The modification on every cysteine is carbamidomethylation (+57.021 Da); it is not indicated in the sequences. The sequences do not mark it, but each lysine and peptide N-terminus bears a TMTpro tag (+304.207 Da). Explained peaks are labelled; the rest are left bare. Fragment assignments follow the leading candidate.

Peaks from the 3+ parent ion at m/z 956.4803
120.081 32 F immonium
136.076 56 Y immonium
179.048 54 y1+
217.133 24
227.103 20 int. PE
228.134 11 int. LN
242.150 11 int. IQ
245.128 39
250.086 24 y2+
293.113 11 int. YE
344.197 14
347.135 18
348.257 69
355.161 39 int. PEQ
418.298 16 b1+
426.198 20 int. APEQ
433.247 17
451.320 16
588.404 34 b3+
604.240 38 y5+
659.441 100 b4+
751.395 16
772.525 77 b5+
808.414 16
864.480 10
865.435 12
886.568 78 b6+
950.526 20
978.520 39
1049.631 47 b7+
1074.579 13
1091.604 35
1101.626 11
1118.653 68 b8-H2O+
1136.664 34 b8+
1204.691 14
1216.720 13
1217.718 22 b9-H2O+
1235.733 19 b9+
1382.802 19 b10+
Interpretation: LGLALNYSVFYYEIQNAPEQAC
Certainty: 99%
Elemental formula: C125[13C]7H196N28[15N]2O39S | Theoretical neutral mass: 2866.4172 Da | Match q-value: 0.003 | Species: Rattus norvegicus | Observed mass: 2866.419 Da | Residues the ladder does not order: G2-L3, Y11-A17, P18-Q20

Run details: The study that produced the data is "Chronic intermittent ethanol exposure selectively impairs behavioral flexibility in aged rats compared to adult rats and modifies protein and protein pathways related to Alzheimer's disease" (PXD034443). The sample originates from Rattus norvegicus. Conditions of this sample: material: hippocampus; time: young adult (8 weeks old at start); tmt mix: ethanol gavage and water gavage rats; fraction: 13. The sample was digested using trypsin. The instrument used was Q Exactive HF.